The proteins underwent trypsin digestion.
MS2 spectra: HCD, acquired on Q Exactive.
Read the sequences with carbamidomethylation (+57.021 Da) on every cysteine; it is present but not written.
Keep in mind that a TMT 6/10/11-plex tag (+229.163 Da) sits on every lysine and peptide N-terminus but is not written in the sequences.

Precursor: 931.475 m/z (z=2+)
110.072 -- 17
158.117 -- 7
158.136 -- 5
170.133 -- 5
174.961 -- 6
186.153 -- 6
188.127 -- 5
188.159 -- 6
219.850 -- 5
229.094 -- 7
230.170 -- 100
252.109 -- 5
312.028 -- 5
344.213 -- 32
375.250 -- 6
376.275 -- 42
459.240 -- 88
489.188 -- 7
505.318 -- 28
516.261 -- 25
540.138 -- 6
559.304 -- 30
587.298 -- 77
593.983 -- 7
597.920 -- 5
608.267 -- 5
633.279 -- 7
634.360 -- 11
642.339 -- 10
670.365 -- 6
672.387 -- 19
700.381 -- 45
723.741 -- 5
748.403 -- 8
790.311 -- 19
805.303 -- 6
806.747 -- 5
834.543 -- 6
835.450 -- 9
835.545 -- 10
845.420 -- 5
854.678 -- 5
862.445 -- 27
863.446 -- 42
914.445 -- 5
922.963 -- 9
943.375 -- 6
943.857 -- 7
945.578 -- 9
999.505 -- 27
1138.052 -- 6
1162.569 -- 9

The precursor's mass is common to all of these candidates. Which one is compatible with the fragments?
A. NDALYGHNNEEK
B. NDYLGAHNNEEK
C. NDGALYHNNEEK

NDGALYHNNEEK, choice C. Ion matches (b and y): 9 for A, 9 for B and 13 for C.

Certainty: 0.99
Explained peaks:
376.275 → y1
505.318 → y2
634.360 → y3
748.403 → y4
862.445 → y5
999.505 → y6
1162.569 → y7
344.213 → b1
459.240 → b2
516.261 → b3
587.298 → b4
700.381 → b5
863.446 → b6
559.304 → a4
672.387 → a5
835.450 → a6
922.963 → prec-NH3++
229.094 → internal-NN
252.109 → internal-HN
110.072 → imm(H)
230.170 → tag ion